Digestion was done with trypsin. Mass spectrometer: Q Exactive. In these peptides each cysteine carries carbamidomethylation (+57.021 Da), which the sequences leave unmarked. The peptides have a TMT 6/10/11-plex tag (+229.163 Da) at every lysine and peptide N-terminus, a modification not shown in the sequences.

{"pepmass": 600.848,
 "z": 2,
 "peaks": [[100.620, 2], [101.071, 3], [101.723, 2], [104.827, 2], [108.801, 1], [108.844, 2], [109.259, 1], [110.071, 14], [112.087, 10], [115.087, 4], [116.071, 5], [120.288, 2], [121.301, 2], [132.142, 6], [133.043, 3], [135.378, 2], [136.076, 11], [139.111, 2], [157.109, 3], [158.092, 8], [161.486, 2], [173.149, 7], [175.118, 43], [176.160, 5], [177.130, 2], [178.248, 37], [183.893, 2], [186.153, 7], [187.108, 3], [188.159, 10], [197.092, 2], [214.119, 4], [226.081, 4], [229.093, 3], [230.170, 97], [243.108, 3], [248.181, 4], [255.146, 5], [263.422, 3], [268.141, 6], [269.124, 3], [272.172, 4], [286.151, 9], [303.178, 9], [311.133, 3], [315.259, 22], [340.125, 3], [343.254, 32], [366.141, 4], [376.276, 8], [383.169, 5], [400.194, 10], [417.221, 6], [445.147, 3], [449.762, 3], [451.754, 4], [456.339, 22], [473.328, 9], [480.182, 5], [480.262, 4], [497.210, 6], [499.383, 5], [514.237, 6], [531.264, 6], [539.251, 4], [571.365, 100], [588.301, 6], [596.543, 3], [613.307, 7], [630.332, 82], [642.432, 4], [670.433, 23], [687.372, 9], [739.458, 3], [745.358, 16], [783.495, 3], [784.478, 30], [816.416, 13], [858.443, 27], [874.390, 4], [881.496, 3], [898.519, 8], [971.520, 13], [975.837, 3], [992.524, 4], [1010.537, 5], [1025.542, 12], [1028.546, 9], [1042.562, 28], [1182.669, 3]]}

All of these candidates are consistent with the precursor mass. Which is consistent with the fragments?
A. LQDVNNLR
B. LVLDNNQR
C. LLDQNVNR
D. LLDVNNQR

D. b and y ions matched in the spectrum: 3 for A, 9 for B, 7 for C and 13 for D.

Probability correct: 99%
Peaks accounted for: 101.07 is Imm-Q | 112.09 is Imm-R-NH3 | 157.11 is y1-H2O | 158.09 is y1-NH3 | 175.12 is y1 | 214.12 is VN internal | 229.09 is NN internal | 230.17 is whole tag | 243.11 is NQ internal | 286.15 is y2-NH3 | 303.18 is y2 | 315.26 is a1 | 343.25 is b1 | 400.19 is y3-NH3 | 417.22 is y3 | 456.34 is b2 | 514.24 is y4-NH3 | 531.26 is y4 | 571.37 is b3 | 613.31 is y5-NH3 | 630.33 is y5 | 670.43 is b4 | 745.36 is y6 | 784.48 is b5 | 858.44 is y7 | 881.50 is b6-NH3 | 898.52 is b6